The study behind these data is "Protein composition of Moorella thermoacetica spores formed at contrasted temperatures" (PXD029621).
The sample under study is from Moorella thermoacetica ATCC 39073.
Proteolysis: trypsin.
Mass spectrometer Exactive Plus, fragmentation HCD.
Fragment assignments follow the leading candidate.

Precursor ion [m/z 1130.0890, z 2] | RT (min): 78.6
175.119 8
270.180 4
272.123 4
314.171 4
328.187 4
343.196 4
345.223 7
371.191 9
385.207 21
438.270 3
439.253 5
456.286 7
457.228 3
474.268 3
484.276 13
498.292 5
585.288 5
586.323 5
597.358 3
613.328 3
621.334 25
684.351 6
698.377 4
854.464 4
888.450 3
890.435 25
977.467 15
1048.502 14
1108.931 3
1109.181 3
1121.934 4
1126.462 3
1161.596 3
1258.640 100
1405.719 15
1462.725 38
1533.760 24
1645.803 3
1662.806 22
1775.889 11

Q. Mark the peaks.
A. 175.12 y(1)+ +R | 345.22 y(3)+ +AV | 474.27 y(4)+ +E | 621.33 y(5)+ +F | 890.44 y(8)+ +PGD | 977.47 y(9)+ +S | 1048.50 y(10)+ +A | 1161.60 y(11)+ +I | 1258.64 y(12)+ +P | 1405.72 y(13)+ +F | 1462.73 y(14)+ +G | 1533.76 y(15)+ +A | 1662.81 y(16)+ +E | 1775.89 y(17)+ +I | 888.45 y(17)++ | 270.18 b(3)+ +LGV | 385.21 b(4)+ +D | 484.28 b(5)+ +V | 597.36 b(6)+ +I | 854.46 b(9)+ +EAG | 272.12 GVD internal | 314.17 VDV internal | 328.19 DVI internal | 371.19 GVDV internal | 457.23 DVIE internal

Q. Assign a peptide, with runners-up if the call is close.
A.
1. LGVDVIEAGFPIASPGDFEAVR (very strong, 99%)

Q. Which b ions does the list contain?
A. b3, b4, b5, b6 and b9.

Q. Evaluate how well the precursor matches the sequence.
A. Theory gives m/z 1130.0864; the error is then +2.3 ppm.

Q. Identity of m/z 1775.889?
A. The peak at m/z 1775.889 is assigned to y(17)+, which represents the last 17 residues (IEAGFPIASPGDFEAVR), charge 1+.